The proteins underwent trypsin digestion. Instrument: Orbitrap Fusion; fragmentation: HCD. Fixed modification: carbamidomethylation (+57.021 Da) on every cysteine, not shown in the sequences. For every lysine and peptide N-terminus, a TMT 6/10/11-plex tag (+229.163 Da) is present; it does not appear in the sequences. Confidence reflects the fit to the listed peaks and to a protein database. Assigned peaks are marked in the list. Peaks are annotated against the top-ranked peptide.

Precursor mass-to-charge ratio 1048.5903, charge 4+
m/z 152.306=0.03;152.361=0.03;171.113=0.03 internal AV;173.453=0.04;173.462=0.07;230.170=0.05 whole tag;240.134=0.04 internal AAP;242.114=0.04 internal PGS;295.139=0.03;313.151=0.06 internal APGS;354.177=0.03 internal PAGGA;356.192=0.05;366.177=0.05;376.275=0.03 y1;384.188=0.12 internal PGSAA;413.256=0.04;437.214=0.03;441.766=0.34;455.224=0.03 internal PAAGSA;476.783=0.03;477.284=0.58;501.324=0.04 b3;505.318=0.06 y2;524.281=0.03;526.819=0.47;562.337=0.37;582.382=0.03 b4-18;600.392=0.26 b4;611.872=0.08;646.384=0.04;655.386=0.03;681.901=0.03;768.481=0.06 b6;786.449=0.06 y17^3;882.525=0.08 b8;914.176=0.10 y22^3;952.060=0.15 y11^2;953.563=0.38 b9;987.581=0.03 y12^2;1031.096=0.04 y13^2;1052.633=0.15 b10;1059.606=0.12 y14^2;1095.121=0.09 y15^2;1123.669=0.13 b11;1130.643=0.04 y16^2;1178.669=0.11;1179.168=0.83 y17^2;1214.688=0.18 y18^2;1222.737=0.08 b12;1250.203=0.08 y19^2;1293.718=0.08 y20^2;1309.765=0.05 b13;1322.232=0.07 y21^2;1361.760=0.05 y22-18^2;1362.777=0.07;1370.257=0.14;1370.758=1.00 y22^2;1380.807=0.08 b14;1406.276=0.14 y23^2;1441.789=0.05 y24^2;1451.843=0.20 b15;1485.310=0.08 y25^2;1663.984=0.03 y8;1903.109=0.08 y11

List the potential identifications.
1. LASVPAGGAVAVSAAPGSAAPAAGSAPAAAEEKKDEK, very high

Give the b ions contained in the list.
b3, b4, b6, b8, b9, b10, b11, b12, b13, b14 and b15.

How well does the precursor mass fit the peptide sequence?
With a calculated m/z of 1048.5912, the error comes to -0.9 ppm.

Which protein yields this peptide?
Large ribosomal subunit protein P2 (RPLP2, P05387), residues 62 to 98.

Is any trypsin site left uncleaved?
2 skipped, after K33 and K34.